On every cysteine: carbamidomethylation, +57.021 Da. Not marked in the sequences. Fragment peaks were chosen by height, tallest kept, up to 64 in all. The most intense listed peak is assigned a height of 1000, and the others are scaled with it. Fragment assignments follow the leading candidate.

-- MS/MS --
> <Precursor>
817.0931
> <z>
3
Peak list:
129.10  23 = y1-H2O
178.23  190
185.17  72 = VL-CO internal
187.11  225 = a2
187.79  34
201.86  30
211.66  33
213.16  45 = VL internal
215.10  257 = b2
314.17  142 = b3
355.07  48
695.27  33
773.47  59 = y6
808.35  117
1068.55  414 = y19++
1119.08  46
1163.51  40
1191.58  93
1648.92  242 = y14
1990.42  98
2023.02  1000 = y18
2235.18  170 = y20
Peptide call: DVVLGSDDYGRDLATVQTLQRK (confidence 60%)

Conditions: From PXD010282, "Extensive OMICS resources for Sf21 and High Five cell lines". The study covers Spodoptera frugiperda and Trichoplusia ni. Sample details: strain: High Five; material: cells; extract: tryptic peptides, high pH reversed-phase prefractionated; method: MaxQuant Andromeda peak list, HCD FTMS. Protein digestion was performed with trypsin. Processing: isotope clusters collapsed and converted to charge 1; other peaks left as measured.